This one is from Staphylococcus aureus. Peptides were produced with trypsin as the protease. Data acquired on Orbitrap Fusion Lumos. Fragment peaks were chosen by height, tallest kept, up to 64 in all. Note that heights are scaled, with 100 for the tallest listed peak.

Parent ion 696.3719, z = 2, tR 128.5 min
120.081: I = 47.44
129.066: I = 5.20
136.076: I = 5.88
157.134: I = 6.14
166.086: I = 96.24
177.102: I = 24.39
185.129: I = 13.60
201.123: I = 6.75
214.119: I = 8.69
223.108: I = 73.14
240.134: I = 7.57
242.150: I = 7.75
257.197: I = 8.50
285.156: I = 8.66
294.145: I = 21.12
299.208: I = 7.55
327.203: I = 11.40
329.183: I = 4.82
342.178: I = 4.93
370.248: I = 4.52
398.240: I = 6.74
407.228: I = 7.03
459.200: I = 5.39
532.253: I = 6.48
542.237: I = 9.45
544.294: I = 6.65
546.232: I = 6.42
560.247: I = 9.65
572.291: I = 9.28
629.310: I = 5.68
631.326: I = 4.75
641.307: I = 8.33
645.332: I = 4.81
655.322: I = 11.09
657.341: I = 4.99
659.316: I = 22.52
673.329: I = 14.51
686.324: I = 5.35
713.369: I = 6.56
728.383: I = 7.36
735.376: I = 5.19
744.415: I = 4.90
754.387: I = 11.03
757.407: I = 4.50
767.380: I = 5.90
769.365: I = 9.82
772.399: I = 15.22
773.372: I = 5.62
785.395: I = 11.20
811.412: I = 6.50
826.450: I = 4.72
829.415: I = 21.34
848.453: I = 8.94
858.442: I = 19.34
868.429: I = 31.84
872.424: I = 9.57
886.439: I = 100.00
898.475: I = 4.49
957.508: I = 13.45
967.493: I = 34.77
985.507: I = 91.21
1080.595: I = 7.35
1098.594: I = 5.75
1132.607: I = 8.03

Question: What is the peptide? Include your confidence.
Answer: VTGAGC(cam)LLGGVIAGF (confidence 99%)

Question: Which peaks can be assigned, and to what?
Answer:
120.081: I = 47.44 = imm F
129.066: I = 5.20 = internal GA
136.076: I = 5.88 = ?
157.134: I = 6.14 = internal IA-CO
166.086: I = 96.24 = y1
177.102: I = 24.39 = ?
185.129: I = 13.60 = internal IA
201.123: I = 6.75 = b2
214.119: I = 8.69 = internal GGV
223.108: I = 73.14 = y2
240.134: I = 7.57 = b3-H2O
242.150: I = 7.75 = internal IAG
257.197: I = 8.50 = ?
285.156: I = 8.66 = ?
294.145: I = 21.12 = y3
299.208: I = 7.55 = ?
327.203: I = 11.40 = internal LGGV
329.183: I = 4.82 = b4
342.178: I = 4.93 = ?
370.248: I = 4.52 = ?
398.240: I = 6.74 = ?
407.228: I = 7.03 = y4
459.200: I = 5.39 = ?
532.253: I = 6.48 = ?
542.237: I = 9.45 = ?
544.294: I = 6.65 = ?
546.232: I = 6.42 = b6
560.247: I = 9.65 = ?
572.291: I = 9.28 = ?
629.310: I = 5.68 = ?
631.326: I = 4.75 = a7
641.307: I = 8.33 = b7-H2O
645.332: I = 4.81 = ?
655.322: I = 11.09 = ?
657.341: I = 4.99 = ?
659.316: I = 22.52 = b7
673.329: I = 14.51 = ?
686.324: I = 5.35 = ?
713.369: I = 6.56 = ?
728.383: I = 7.36 = ?
735.376: I = 5.19 = ?
744.415: I = 4.90 = ?
754.387: I = 11.03 = b8-H2O
757.407: I = 4.50 = ?
767.380: I = 5.90 = ?
769.365: I = 9.82 = ?
772.399: I = 15.22 = b8
773.372: I = 5.62 = ?
785.395: I = 11.20 = ?
811.412: I = 6.50 = b9-H2O
826.450: I = 4.72 = ?
829.415: I = 21.34 = b9
848.453: I = 8.94 = ?
858.442: I = 19.34 = a10
868.429: I = 31.84 = b10-H2O
872.424: I = 9.57 = ?
886.439: I = 100.00 = b10
898.475: I = 4.49 = ?
957.508: I = 13.45 = ?
967.493: I = 34.77 = b11-H2O
985.507: I = 91.21 = b11
1080.595: I = 7.35 = b12-H2O
1098.594: I = 5.75 = b12
1132.607: I = 8.03 = ?

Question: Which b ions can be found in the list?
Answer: b2, b4, b6, b7, b8, b9, b10, b11 and b12.

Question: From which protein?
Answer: Hydroxyethylthiazole kinase (thiM, P66922), residues 185 to 199.